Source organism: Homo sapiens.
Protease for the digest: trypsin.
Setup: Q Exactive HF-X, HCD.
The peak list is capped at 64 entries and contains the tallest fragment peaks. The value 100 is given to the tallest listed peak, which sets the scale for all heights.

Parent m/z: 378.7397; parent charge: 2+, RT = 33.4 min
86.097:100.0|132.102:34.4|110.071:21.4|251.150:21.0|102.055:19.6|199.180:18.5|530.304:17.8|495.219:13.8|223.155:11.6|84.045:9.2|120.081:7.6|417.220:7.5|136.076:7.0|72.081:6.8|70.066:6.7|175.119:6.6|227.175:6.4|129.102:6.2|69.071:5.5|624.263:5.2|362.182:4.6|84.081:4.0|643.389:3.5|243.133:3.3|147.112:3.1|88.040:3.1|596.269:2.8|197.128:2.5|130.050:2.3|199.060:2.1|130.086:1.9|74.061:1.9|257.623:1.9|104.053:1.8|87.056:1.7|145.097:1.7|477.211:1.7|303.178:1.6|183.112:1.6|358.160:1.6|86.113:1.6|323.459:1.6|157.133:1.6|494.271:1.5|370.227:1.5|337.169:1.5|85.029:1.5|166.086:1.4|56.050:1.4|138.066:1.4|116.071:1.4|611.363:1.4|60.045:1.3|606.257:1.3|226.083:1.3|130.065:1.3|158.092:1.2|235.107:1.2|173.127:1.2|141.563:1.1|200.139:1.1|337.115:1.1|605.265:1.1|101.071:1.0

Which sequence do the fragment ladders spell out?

With a charge of 2+, the precursor at m/z 378.7397 amounts to 755.465 Da as a neutral molecule.

Start at 19.018 (water plus a proton) and follow the y series from the C-terminus:
y1 175.119: +156.101 = R
y? 303.178: +128.059 = a gap consistent with Q, or A + G
y? 417.220: +114.042 = N
y? 530.304: +113.084 = L/I
y? 643.389: +113.085 = L/I
From the final y ion to the full peptide (MH+): 113.08 = L/I

So far the sequence reads LLLN<128.059>R, with masses in place of the unread parts. L is written for L/I.

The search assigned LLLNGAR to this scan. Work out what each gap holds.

The gap of 128.059 is GA, calculated 128.059.
Whole peptide: calculated 755.465 Da, measured 755.465.

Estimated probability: 0.98
Explained peaks:
y1: 175.119
y3: 303.178
y4: 417.220
y5: 530.304
y6: 643.389
b2: 227.175
y1-NH3: 158.092
a2: 199.180
prec-NH3²⁺: 370.227
imm(L/I): 86.097
imm(N): 87.056